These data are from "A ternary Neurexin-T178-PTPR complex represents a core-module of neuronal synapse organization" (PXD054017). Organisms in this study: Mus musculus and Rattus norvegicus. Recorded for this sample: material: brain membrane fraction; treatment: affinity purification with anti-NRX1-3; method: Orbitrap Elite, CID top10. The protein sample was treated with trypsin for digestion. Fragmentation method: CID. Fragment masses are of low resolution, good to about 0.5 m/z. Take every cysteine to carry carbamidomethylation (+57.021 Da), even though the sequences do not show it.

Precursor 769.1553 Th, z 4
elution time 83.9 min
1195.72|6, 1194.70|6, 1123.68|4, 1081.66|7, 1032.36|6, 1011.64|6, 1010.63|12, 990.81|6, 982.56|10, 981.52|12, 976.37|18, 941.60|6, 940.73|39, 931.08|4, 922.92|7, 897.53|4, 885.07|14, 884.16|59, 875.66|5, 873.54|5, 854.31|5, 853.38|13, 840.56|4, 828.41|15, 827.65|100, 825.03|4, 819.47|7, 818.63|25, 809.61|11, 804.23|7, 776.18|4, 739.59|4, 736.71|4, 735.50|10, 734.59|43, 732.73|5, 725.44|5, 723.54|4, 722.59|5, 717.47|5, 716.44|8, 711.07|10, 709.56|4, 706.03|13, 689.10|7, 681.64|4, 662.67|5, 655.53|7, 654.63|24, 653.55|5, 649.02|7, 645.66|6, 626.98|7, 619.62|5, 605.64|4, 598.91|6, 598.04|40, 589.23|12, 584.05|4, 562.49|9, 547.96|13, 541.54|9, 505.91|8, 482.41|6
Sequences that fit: {"VFHESILLAIALLEGGNTTIQHSFFCR": "confident, 98%"}
Explained intensity: 67%
Observed mass: 3072.592 Da
Identified fragments: y(3) (482.41), b(9)++ (505.91), y(8)++ (547.96), b(10)++ (562.49), b(11)++ (598.04), b(12)++ (654.63), y(11)++ (706.03), b(13)++ (711.07), y(5) (716.44), y(12)++ (734.59), b(15)++ (804.23), y(14)-H2O++ (818.63), y(14)++ (827.65), y(6) (853.38), y(6) isotope (854.31), y(15)++ (884.16), y(16)++ (940.73), y(17)++ (976.37), y(7) (981.52), b(19)++ (990.81), b(9) (1010.63), b(9) isotope (1011.64), b(10) (1123.68), b(11) (1194.70), y(9) (1195.72)